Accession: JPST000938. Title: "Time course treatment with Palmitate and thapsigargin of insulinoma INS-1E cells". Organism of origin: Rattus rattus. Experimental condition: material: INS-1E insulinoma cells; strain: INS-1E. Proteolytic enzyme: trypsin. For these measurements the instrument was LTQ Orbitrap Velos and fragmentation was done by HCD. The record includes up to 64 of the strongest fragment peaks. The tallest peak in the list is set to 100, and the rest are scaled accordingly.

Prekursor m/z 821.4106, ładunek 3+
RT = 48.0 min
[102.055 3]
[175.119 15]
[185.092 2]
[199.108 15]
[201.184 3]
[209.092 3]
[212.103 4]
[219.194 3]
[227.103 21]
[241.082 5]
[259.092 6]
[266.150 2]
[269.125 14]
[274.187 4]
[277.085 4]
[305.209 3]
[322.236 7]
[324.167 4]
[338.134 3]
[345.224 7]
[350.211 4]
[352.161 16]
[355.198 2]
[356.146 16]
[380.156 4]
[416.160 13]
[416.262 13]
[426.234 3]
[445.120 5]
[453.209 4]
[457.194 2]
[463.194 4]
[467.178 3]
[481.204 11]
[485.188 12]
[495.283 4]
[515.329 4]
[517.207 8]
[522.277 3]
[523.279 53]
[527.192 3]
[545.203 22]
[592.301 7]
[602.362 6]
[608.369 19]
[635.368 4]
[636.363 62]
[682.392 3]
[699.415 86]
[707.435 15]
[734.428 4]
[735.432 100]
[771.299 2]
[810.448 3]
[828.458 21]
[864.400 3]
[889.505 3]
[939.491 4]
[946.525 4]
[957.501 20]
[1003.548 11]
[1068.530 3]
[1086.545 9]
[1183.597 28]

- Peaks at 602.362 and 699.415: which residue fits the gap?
  The residue mass of proline (P) is 97.053, which matches the gap of 97.053.

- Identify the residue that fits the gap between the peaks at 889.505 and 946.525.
  Gap 57.020: glycine (G), residue mass 57.021.

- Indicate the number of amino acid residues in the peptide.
  Number of residues: 20.

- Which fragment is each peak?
  b3 (735.432) | y7 (699.415) | b2 (636.363) | b1 (523.279) | y11 (1183.597) | int. PGGGM[Oxidation]E (545.203) | int. EP (227.103) | y8 (828.458) | y9 (957.501) | a2 (608.369) | int. EPE (356.146) | a3 (707.435) | y1 (175.119) | int. EP-CO (199.108) | int. PGGG (269.125) | y4 (416.262) | int. PGGGM[Oxidation] (416.160) | int. EPEE (485.188) | b7 (1003.548) | y10 (1086.545) | y3 (345.224) | y11^2 (592.301) | int. EE (259.092) | y6 (602.362) | int. EE-H2O (241.082) | int. M[Oxidation]E (277.085) | y2 (274.187) | a1 (495.283) | y5 (515.329) | int. PGG (212.103) | y9-H2O (939.491) | y7^2 (350.211) | b6 (946.525) | y8-H2O (810.448) | imm(E) (102.055) | int. PSVAA (426.234) | b5 (889.505) | int. EP-H2O (209.092) | int. EPE-H2O (338.134) | y10-H2O (1068.530) | y7-NH3 (682.392) | y17^2 (864.400) | tag ion (305.209) | int. PSVA (355.198) | int. PS (185.092)

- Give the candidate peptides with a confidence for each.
  [iTRAQ8plex]-W[Dioxidation]IVPGGGM[Oxidation]EPEEEPSVAAVR, 0.90

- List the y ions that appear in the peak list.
  y1, y2, y3, y4, y5, y6, y7, y8, y9, y10, y11 and y17.

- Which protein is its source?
  Diphosphoinositol polyphosphate phosphohydrolase 1 (Nudt3, Q566C7, Rattus norvegicus), residues 46 to 65.

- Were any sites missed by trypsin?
  Missed cleavages: none.

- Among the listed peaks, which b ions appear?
  b1, b2, b3, b5, b6 and b7.